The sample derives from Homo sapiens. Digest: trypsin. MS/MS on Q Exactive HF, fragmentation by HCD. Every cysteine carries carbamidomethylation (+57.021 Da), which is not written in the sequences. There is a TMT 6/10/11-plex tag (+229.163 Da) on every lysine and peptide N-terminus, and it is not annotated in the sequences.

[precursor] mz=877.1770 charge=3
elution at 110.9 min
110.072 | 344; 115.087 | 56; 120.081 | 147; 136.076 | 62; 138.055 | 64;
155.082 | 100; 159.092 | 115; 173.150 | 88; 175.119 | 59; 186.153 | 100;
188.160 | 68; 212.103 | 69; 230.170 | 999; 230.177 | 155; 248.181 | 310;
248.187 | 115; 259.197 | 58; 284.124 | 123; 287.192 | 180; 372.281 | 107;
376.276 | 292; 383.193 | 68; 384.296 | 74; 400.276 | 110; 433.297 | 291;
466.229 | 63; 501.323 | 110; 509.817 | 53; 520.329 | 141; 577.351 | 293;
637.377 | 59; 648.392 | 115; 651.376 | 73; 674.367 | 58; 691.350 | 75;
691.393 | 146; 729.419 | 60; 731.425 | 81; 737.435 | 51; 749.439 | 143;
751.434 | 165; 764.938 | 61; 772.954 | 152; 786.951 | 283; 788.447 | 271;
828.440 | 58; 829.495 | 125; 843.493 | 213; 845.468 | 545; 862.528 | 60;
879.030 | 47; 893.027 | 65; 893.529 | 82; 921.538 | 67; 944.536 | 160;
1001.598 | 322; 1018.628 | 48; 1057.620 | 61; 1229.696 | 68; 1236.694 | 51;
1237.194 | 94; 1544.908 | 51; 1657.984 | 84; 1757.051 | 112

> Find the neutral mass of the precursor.
Multiplying (m/z − 1.00728) by 3 gives a neutral mass of 2628.509 Da.

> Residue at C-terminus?
Lysine, K.

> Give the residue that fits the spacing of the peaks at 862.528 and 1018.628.
The gap comes to 156.100. The residue that fits is arginine (R), residue mass 156.101.

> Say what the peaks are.
- y1, 376.276
- y2, 433.297
- y3, 520.329
- y4, 577.351
- y5, 691.393
- y6, 788.447
- y7, 845.468
- y8, 944.536
- y9, 1057.620
- y11, 1229.696
- y13++, 729.419
- b1, 287.192
- b2, 400.276
- b3, 501.323
- b4, 648.392
- b5, 749.439
- b6, 862.528
- b7, 1018.628
- b7++, 509.817
- b10++, 651.376
- b12++, 751.434
- b13++, 786.951
- b14++, 843.493
- b15++, 893.027
- b16++, 921.538
- y5-NH3, 674.367
- y7-NH3, 828.440
- b5-H2O, 731.425
- b7-NH3, 1001.598
- a1, 259.197
- a2, 372.281
- int. PG, 155.082
- int. PN, 212.103
- int. PGE, 284.124
- int. PGEV, 383.193
- Imm-F, 120.081
- tag ion, 230.170
- b15++ isotope, 893.529

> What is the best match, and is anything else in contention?
GLTFTLRPGEVTALVGPNGSGK [confident, 99%]

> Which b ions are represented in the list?
b1, b2, b3, b4, b5, b6, b7, b10, b12, b13, b14, b15 and b16.

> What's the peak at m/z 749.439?
The ion b5 gives the peak at m/z 749.439; it corresponds to the first 5 residues (GLTFT), charge 1+.

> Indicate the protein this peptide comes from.
Antigen peptide transporter 1 (TAP1, Q03518), residues 523 to 544; the same sequence is also encoded elsewhere (other genes: 1).